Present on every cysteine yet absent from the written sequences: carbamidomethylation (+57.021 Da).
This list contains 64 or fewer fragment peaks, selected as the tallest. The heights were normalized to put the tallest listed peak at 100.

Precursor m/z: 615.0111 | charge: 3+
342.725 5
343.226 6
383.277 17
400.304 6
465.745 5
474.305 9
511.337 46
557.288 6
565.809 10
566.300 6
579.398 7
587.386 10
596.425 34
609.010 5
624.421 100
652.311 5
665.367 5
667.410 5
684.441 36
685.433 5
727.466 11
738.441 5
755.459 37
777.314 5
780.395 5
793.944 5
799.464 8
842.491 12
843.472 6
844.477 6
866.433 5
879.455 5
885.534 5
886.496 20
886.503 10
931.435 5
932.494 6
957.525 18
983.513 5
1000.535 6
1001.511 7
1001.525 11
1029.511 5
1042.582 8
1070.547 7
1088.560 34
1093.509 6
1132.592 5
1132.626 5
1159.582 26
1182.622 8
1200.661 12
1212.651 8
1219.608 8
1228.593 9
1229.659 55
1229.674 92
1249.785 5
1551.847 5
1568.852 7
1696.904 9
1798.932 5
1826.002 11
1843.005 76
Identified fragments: 474.305 is y4 | 587.386 is y5 | 684.441 is y6 | 342.725 is y6(2+) | 799.464 is y7 | 886.503 is y8 | 1001.525 is y9 | 1088.560 is y10 | 1219.608 is y11 | 383.277 is b3 | 511.337 is b4 | 624.421 is b5 | 755.459 is b6 | 842.491 is b7 | 957.525 is b8 | 1159.582 is b10 | 1568.852 is b14 | 1696.904 is b15 | 667.410 is y6-NH3 | 983.513 is y9-H2O | 1070.547 is y10-H2O | 738.441 is b6-NH3 | 596.425 is a5 | 727.466 is a6 | 609.010 is precursor-H2O(3+) | 1843.005 is precursor
Best match: RLIQLMSDSDPLKAQK (99%)
Molecular formula: C79H139N23O25S; Error: +4.4 ppm; Matched intensity: 59%; Cleavages seen: 12 of 15; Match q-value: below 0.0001; Protein match: VOC family protein (D1632_12800, A0A3M7L7A8); Location: 251-266; Species: Chryseobacterium nematophagum; Residues whose order the peaks leave open: R1-I3, K13-A14

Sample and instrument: Species: Chryseobacterium nematophagum. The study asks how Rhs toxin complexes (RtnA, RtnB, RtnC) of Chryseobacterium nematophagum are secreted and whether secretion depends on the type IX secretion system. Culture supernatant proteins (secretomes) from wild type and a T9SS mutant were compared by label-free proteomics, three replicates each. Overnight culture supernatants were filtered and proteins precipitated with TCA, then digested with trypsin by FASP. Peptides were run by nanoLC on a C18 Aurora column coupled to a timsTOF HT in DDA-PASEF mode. The sample: material: culture supernatant (secreted proteins); genotype: wild type; time: overnight culture; extract: TCA precipitation. The sample was digested using trypsin. These spectra were measured on timsTOF HT.